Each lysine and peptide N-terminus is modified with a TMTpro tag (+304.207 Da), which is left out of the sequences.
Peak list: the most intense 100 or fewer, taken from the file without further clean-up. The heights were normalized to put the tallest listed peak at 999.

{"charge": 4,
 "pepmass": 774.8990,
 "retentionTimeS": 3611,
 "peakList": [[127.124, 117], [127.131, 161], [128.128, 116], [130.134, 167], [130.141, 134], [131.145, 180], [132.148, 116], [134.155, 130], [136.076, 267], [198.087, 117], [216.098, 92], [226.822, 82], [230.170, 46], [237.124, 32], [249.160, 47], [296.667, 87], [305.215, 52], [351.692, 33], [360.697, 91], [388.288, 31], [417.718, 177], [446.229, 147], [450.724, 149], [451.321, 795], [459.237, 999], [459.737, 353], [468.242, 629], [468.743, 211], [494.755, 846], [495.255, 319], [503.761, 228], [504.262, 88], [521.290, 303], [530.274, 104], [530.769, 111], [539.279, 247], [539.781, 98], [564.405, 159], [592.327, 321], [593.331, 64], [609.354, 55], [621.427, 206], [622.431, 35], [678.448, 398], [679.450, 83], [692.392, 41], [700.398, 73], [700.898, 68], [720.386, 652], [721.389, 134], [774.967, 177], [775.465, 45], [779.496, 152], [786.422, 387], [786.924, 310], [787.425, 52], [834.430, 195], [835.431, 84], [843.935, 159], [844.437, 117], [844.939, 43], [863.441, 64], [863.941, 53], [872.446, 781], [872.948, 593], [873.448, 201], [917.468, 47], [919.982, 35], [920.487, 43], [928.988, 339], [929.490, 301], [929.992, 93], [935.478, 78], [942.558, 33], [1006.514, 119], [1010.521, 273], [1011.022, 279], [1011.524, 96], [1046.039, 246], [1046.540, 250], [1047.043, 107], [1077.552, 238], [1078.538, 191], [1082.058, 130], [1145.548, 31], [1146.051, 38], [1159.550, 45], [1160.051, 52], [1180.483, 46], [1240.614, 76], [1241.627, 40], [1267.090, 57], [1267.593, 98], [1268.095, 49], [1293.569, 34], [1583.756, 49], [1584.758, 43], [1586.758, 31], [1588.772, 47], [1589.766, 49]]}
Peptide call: TDAQNTAAYIGN[Deamidated]GDRAETYTGGLK
Est. probability: 99%
Mods: deamidation on N12
Elemental formula: C120[13C]14H212N32[15N]4O47
Precursor error: +0.4 ppm
Matched intensity: 65%
Cleavages seen: 18 of 23
Neutral mass: 3095.567 Da
Fragment annotation: 451.32 [y1], 872.45 [y14^2], 720.39 [b4], 872.95 [y14^2 M+1], 678.45 [y4], 786.42 [y12^2], 928.99 [y15^2], 592.33 [b3], 786.92 [y12^2 M+1], 521.29 [b2], 929.49 [y15^2 M+1], 1011.02 [y16^2 M+1], 1010.52 [y16^2], 136.08 [immonium Y], 1046.54 [y17^2 M+1], 1046.04 [y17^2], 1077.55 [b8], 621.43 [y3], 873.45 [y14^2 M+2], 834.43 [b5], 131.15 [tag reporter], 130.13 [tag reporter], 127.13 [tag reporter], 564.41 [y2], 843.94 [y13^2], 779.50 [y5], 130.14 [tag reporter], 721.39 [b4 M+1], 134.16 [tag reporter], 1006.51 [b7], 844.44 [y13^2 M+1], 127.12 [tag reporter], 198.09 [NT-18 internal], 128.13 [tag reporter], 132.15 [tag reporter], 1047.04 [y17^2 M+2], 1267.59 [b22^2 M+1], 1011.52 [y16^2 M+2], 929.99 [y15^2 M+2], 216.10 [NT internal], 835.43 [b5 M+1], 679.45 [y4 M+1], 935.48 [b6], 1240.61 [b9], 700.40 [y10^2], 700.90 [y10^2 M+1], 593.33 [b3 M+1], 863.44 [y14-18^2], 1267.09 [b22^2], 863.94 [y14-18^2 M+1], 1160.05 [b19^2 M+1], 305.22 [cleaved tag], 787.43 [y12^2 M+2], 1268.10 [b22^2 M+2], 917.47 [b6-18], 1159.55 [b19^2], 920.49 [y15-18^2 M+1], 844.94 [y13^2 M+2], 692.39 [a4], 1241.63 [b9 M+1], 622.43 [y3 M+1], 919.98 [y15-18^2], 942.56 [y6]

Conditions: The proteins were cleaved with trypsin. Source instrument: Orbitrap Fusion Lumos.